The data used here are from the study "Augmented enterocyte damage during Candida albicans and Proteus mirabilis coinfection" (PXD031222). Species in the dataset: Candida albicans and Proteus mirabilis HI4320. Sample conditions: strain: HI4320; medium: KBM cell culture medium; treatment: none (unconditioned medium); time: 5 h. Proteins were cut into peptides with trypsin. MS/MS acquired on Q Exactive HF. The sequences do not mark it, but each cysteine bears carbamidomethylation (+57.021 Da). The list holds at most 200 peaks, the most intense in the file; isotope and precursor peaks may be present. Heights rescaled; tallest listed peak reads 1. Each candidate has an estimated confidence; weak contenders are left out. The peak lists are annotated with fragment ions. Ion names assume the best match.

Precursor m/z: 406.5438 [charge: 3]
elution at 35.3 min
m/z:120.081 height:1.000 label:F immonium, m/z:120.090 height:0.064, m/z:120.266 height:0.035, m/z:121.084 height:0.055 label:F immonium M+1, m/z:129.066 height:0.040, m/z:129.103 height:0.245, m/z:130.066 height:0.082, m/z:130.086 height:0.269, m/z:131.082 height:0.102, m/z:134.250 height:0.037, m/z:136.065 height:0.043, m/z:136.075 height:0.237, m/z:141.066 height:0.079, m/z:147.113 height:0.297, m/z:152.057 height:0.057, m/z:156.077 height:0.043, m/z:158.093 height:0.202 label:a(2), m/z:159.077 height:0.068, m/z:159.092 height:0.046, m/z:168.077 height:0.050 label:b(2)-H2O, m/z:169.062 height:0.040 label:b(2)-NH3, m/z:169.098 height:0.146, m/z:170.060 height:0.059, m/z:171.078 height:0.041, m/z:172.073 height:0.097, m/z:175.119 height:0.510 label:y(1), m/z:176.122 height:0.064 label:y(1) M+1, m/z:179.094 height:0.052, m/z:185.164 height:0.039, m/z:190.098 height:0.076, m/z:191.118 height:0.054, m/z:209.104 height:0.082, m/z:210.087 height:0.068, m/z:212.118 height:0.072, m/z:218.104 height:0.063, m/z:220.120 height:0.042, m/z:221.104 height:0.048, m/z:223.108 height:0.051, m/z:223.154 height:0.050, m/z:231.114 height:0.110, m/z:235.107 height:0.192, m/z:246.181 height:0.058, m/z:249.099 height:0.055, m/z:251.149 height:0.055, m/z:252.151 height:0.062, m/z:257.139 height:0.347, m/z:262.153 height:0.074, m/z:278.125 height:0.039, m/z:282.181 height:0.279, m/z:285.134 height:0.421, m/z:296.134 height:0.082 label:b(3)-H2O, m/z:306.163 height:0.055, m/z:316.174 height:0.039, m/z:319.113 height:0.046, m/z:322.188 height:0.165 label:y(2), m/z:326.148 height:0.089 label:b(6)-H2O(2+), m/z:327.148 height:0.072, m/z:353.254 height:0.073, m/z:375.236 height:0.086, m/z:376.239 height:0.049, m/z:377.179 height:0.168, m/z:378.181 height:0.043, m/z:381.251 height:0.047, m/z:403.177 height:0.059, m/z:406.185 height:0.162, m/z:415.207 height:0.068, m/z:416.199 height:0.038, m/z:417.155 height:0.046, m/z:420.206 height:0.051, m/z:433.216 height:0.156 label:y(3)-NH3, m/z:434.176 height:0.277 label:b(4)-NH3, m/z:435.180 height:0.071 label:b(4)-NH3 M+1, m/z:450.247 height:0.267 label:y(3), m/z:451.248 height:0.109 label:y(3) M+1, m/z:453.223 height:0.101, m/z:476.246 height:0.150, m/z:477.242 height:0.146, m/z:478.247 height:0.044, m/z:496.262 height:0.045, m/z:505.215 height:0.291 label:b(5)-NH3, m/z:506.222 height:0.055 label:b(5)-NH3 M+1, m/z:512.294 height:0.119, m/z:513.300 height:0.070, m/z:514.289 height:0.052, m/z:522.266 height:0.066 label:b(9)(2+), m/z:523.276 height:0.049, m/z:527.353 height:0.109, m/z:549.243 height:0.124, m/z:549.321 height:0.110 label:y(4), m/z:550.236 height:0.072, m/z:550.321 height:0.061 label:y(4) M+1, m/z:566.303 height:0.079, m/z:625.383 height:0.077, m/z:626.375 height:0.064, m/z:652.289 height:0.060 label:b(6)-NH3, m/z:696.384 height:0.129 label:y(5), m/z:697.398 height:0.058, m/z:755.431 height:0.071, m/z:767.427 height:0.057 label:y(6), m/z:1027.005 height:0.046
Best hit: QGQHAFVQFR (prob. 99%)
Mods: none
Calculated monoisotopic mass: 1216.6101 Da
Bond coverage: 6 of 9
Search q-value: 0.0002
Order not fixed by the main ion series: Q1-H4